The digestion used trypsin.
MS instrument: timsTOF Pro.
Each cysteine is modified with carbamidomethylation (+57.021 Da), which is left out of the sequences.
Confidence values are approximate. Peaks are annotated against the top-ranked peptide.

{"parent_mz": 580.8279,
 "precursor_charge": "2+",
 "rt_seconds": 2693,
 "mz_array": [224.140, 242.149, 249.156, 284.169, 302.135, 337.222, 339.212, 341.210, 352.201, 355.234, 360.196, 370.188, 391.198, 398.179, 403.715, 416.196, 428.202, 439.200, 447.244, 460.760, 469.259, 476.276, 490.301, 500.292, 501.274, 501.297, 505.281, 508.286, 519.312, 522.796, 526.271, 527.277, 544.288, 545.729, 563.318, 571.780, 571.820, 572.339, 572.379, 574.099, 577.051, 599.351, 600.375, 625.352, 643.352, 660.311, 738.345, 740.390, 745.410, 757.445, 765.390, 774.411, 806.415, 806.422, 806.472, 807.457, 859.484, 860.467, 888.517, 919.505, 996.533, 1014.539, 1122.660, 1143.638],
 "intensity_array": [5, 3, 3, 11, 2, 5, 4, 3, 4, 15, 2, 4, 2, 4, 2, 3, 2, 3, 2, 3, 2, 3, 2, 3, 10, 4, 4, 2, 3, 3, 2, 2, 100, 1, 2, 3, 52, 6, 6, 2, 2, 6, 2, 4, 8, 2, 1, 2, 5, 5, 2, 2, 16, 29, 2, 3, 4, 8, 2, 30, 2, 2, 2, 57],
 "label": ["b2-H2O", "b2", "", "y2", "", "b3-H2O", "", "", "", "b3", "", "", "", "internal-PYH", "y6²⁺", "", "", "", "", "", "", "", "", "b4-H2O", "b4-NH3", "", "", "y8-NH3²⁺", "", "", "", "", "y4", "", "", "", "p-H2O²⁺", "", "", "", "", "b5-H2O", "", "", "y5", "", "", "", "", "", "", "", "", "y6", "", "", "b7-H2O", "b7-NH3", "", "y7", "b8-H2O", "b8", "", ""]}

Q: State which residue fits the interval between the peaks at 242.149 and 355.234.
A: The residue mass of leucine or isoleucine (L/I) is 113.084, which matches the gap of 113.085.

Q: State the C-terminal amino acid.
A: Lysine, symbol K.

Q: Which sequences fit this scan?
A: {"QLIYVPYHK": "near certain"}